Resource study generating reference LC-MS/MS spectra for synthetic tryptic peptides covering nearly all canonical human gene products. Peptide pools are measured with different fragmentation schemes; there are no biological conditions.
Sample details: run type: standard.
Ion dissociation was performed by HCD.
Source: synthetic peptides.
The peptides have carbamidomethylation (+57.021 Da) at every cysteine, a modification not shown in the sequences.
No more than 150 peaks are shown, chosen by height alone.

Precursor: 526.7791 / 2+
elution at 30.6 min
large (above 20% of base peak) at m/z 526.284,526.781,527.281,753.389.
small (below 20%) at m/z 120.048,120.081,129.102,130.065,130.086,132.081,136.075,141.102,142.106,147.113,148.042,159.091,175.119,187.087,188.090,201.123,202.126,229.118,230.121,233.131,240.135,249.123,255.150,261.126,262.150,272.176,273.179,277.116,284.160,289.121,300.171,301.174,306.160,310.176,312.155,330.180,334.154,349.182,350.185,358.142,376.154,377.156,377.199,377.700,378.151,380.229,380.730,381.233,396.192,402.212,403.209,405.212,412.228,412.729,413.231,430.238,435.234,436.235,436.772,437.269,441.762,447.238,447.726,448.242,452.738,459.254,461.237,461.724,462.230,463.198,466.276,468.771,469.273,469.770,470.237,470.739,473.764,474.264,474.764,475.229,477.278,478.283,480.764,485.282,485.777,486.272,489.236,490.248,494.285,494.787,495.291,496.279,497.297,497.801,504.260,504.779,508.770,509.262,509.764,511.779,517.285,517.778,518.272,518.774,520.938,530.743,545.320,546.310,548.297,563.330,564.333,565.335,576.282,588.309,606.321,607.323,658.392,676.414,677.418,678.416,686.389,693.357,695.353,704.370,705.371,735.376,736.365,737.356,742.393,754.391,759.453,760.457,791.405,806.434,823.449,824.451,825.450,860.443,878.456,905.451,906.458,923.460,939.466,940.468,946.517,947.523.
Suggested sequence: LWFEKSSR - high, 99%
Modifications: none | Formula: C49H73N13O13 | Calculated monoisotopic mass: 1051.5451 Da | Error: -1.4 ppm | Backbone bonds with an ion: 7 of 7
Explained peaks: immonium F = 120.081 | immonium W = 159.091 | y1 = 175.119 | FE-CO internal = 249.123 | y2 = 262.150 | a2 = 272.176 | a2 isotope = 273.179 | FE internal = 277.116 | b2 = 300.171 | b2 isotope = 301.174 | WF-CO internal = 306.160 | WF internal = 334.154 | y3 = 349.182 | y3 isotope = 350.185 | y6^2+ = 377.199 | y6^2+ isotope = 377.700 | FEK internal = 405.212 | b3 = 447.238 | b3 isotope = 448.242 | y7-H2O^2+ = 461.237 | y7-NH3^2+ = 461.724 | y7-NH3^2+ isotope = 462.230 | WFE internal = 463.198 | y7^2+ = 470.237 | y7^2+ isotope = 470.739 | y4 = 477.278 | y4 isotope = 478.283 | precursor-H2O^2+ = 517.778 | precursor^2+ = 526.781 | precursor^2+ isotope = 527.281 | b4 = 576.282 | y5-H2O = 588.309 | y5 = 606.321 | y5 isotope = 607.323 | b5 = 704.370 | b5 isotope = 705.371 | y6-H2O = 735.376 | y6-NH3 = 736.365 | y6 = 753.389 | y6 isotope = 754.391 | b6 = 791.405 | y7 = 939.466 | y7 isotope = 940.468